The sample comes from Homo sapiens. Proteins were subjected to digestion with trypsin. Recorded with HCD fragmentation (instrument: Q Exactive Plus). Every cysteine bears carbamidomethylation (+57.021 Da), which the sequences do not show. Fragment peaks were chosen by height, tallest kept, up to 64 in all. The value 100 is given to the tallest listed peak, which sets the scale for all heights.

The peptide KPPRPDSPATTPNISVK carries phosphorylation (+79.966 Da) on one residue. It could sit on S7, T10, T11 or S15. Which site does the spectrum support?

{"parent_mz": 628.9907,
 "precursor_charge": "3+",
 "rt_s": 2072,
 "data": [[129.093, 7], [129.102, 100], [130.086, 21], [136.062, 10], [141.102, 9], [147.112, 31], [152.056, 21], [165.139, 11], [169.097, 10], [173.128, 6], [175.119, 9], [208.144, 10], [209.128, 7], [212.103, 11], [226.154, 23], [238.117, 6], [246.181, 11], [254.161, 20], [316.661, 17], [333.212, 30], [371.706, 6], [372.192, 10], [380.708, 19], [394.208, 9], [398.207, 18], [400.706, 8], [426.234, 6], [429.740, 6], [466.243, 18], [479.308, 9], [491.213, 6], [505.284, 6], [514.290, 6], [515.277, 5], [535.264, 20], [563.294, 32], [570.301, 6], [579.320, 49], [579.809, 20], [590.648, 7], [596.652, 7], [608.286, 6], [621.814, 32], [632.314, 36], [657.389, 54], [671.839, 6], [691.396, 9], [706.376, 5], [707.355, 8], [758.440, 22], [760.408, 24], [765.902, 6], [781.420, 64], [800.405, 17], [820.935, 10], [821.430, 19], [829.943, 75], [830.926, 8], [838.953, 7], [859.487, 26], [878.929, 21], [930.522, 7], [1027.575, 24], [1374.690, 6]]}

Putting the modification on S7 matches y8 at 859.487, y9 at 930.522 and y10 at 1027.575; putting it on T10 does not. Judged by y7 at 758.440, y8 at 859.487 and y10 at 1027.575, the fit is to S7 and not to T11. S7 accounts for y3 at 333.212, y6 at 657.389 and y8 at 859.487, which S15 cannot do. The site turns out to be S7: KPPRPDS(ph)PATTPNISVK.

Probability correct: 99%
Marked peaks: 147.11 y1 +K | 246.18 y2 +V | 333.21 y3 +S | 657.39 y6 +PNI | 758.44 y7 +T | 859.49 y8 +T | 930.52 y9 +A | 1027.58 y10 +P | 514.29 y10^2 | 878.93 y16^2 | 226.15 b2 +KP | 479.31 b4 +PR | 129.10 y1-H2O | 130.09 y1-NH3 | 505.28 y10-H2O^2 | 781.42 y15-H3PO4^2 | 829.94 y16-H3PO4^2 | 208.14 b2-H2O | 209.13 b2-NH3 | 760.41 b7-H3PO4 | 380.71 b7-H3PO4^2 | 515.28 b10-H3PO4^2 | 820.94 b16-H3PO4^2 | 141.10 PA-CO internal | 169.10 PA internal | 212.10 PN internal | 254.16 PR internal | 426.23 TPNI internal | 563.29 PPRPD internal | 821.43 b16-H3PO4^2 isotope